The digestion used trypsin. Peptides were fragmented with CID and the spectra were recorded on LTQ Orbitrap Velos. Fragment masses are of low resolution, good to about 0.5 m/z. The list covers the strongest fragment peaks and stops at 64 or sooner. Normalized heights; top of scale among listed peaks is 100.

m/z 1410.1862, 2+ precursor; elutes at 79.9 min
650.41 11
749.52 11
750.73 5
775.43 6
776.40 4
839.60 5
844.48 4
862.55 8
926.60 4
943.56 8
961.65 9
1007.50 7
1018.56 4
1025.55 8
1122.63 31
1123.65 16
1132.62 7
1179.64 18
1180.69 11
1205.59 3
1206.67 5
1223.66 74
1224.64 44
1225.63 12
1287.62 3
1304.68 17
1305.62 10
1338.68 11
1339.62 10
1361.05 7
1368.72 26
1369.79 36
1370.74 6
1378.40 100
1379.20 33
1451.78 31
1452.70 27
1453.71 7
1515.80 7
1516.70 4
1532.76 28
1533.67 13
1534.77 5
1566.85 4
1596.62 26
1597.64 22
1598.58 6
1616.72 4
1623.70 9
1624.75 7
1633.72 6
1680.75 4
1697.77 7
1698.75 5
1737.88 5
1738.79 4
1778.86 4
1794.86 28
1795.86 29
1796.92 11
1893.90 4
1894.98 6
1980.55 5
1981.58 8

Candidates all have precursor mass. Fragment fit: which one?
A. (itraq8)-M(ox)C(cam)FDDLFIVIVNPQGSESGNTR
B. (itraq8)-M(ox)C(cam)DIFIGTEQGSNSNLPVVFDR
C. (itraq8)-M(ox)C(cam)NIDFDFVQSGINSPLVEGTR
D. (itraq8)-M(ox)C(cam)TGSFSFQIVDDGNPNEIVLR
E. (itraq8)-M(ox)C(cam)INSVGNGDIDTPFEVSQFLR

Which one? E, (itraq8)-M(ox)C(cam)INSVGNGDIDTPFEVSQFLR. Count the b and y ions that match: 1 for A, 2 for B, 2 for C, 2 for D and 18 for E.

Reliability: 99%
Peak identities: 650.41 y5; 749.52 y6; 839.60 b4; 926.60 b5; 1025.55 b6 or y8; 1122.63 y9; 1123.65 y9 isotope; 1179.64 b8-NH3; 1180.69 b8-NH3 isotope; 1205.59 y10-H2O; 1206.67 y10-NH3; 1223.66 y10; 1224.64 y10 isotope; 1338.68 y11; 1339.62 y11 isotope; 1368.72 b10; 1451.78 y12; 1452.70 y12 isotope; 1566.85 y13; 1596.62 b12; 1597.64 b12 isotope; 1623.70 y14; 1624.75 y14 isotope; 1680.75 b13-NH3; 1697.77 b13; 1698.75 b13 isotope; 1737.88 y15; 1738.79 y15 isotope; 1794.86 y16 or b14; 1893.90 y17